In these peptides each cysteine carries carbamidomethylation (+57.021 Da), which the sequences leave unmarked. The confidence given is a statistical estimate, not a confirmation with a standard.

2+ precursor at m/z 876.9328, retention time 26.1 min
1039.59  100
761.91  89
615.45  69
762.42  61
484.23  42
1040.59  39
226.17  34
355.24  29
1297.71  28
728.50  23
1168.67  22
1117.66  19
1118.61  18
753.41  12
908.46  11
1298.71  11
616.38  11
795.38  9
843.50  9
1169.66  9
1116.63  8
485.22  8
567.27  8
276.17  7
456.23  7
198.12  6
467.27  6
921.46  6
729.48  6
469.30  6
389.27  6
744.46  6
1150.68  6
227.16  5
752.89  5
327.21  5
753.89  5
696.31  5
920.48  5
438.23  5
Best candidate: ETPQEEPVDIPEIEK
Probability: 99%
Formula: C76H121N17O30; Error: +2.6 ppm; Bond coverage: 9 of 14; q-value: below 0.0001; Measured neutral mass: 1751.851 Da
Annotated peaks: y2 (276.17), y3 (389.27), b4-H2O (438.23), b4 (456.23), b5-H2O (567.27), y5 (615.45), y5 isotope (616.38), b6-H2O (696.31), y6 (728.50), y6 isotope (729.48), y13-H2O++ (752.89), y13++ (761.91), y7 (843.50), y9 (1039.59), y9 isotope (1040.59), y10-H2O (1150.68), y10 (1168.67), y10 isotope (1169.66), y11 (1297.71), y11 isotope (1298.71)

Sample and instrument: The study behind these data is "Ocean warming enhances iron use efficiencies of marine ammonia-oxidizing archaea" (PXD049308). Derived from Nitrosopumilus maritimus SCM1. Recorded for this sample: strain: SCM1; material: whole cells; medium: trace metal clean medium with 1 mM ammonia. The proteins had been digested by trypsin. Instrument used: Orbitrap Fusion. The fragment scans are low resolution (about ±0.5 m/z).